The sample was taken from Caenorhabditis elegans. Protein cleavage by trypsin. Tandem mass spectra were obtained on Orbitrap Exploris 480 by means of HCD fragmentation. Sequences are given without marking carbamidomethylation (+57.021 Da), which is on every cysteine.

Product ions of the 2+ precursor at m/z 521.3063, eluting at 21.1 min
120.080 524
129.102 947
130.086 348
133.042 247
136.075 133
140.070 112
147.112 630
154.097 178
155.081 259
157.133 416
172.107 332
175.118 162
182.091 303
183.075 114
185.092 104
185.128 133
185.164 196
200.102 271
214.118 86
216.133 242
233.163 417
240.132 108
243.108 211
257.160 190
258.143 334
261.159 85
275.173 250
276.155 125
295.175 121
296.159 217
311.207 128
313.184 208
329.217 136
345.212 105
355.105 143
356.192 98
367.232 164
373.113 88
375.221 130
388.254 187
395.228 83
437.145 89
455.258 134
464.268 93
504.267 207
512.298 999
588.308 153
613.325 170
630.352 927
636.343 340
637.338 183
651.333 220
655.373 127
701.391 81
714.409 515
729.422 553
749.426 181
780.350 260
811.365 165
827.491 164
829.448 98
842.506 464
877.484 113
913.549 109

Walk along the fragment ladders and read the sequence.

From precursor m/z 521.3063 and charge 2+, the neutral mass comes to 1040.598 Da.

y series, read from the C-terminus, beginning at water plus a proton (19.018):
y1 147.112: +128.094 = K
y2 275.173: +128.061 = Q
y3 388.254: +113.081 = L/I
y5 630.352: +242.098 = a gap that fits N + Q (order open)
y6 729.422: +99.070 = V
y7 842.506: +113.084 = L/I
y8 913.549: +71.043 = A
Mass difference, last y ion to MH+: 128.06 = Q

b series, N-terminal end first, starting from the mass of a proton (1.007):
b2 200.102: +199.095 = a gap that fits A + Q (order open)
b3 313.184: +113.082 = L/I

Putting the steps together: QALV(242.098 Da)LQK. This is not a full sequence. L is written for L/I.

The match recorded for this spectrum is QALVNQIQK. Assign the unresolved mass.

The gap of 242.098 is NQ, calculated 242.102.
Calculated mass 1040.598 Da; observed 1040.598 Da.

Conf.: confident
Ions assigned: y_1-H2O 129.102 | y_1-NH3 130.086 | y_1 147.112 | internal-AL-CO 157.133 | a_2 172.107 | b_2-H2O 182.091 | b_2-NH3 183.075 | internal-AL 185.128 | b_2 200.102 | internal-VN 214.118 | internal-NQ 243.108 | y_2-H2O 257.160 | y_2-NH3 258.143 | y_2 275.173 | b_3-H2O 295.175 | b_3-NH3 296.159 | b_3 313.184 | internal-NQI 356.192 | y_3 388.254 | b_4-NH3 395.228 | internal-LVNQ 455.258 | parent-H2O(2+) 512.298 | y_5-NH3 613.325 | y_5 630.352 | b_6-H2O 636.343 | y_6 729.422 | b_7-H2O 749.426 | y_7 842.506 | b_8-H2O 877.484 | y_8 913.549